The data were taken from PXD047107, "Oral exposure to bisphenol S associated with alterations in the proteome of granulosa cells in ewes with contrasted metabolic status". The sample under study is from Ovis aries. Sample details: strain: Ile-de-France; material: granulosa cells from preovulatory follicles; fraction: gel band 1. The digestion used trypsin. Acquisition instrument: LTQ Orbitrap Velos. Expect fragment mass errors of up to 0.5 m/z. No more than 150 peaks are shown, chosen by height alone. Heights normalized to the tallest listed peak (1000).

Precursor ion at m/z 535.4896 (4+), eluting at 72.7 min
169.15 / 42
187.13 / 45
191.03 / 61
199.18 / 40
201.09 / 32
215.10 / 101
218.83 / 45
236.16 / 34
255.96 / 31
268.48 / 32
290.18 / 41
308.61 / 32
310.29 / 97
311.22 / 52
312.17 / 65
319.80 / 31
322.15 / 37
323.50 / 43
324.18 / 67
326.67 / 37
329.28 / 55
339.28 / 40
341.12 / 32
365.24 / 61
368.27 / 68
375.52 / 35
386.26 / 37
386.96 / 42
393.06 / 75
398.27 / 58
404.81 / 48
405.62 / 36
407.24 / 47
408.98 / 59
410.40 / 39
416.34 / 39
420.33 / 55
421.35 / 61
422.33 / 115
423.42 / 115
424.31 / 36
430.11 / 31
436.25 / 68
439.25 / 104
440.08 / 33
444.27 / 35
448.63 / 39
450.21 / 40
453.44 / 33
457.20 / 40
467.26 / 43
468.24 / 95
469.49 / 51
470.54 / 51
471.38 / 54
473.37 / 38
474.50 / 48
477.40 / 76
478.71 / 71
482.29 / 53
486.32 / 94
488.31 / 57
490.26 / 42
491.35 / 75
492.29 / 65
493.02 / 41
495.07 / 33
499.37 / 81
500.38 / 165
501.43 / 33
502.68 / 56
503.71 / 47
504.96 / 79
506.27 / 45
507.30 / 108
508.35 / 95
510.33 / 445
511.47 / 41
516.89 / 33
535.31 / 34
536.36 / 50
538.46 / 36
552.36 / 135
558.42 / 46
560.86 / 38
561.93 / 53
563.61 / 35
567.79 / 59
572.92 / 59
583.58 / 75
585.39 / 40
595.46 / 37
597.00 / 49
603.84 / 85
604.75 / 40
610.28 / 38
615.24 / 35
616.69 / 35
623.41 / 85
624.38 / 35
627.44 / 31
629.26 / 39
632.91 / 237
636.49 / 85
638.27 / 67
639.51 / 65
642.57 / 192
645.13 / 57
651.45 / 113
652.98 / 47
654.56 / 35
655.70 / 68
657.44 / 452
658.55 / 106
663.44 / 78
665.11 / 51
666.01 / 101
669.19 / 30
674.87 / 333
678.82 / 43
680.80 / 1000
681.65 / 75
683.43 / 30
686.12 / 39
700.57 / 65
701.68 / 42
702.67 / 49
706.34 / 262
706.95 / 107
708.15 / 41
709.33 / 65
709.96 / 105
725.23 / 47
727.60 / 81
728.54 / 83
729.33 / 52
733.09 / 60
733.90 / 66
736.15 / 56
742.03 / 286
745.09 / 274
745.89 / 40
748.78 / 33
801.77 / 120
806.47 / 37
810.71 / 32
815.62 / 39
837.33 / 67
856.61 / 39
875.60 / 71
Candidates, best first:
  VDDHALASSNTDFAFSLYK plus a calcium ion in place of two protons (+37.947 Da), site not determined (probable, 90%)
Measured neutral mass: 2137.929 Da
Labelled peaks: 310.29 y2 | 510.33 y4 | 657.44 y5 | 728.54 y6 | 666.01 y11^2 | 745.09 y13^2 | 801.77 y14^2 | 642.57 y17^3 | 680.80 y18^3 | 215.10 b2 | 467.26 b4 | 651.45 b6 | 632.91 b12^2 | 706.34 b13^2 | 742.03 b14^2 | 674.87 y18-H2O^3 | 439.25 a4 | 623.41 a6 | 511.47 y4 M+1 | 658.55 y5 M+1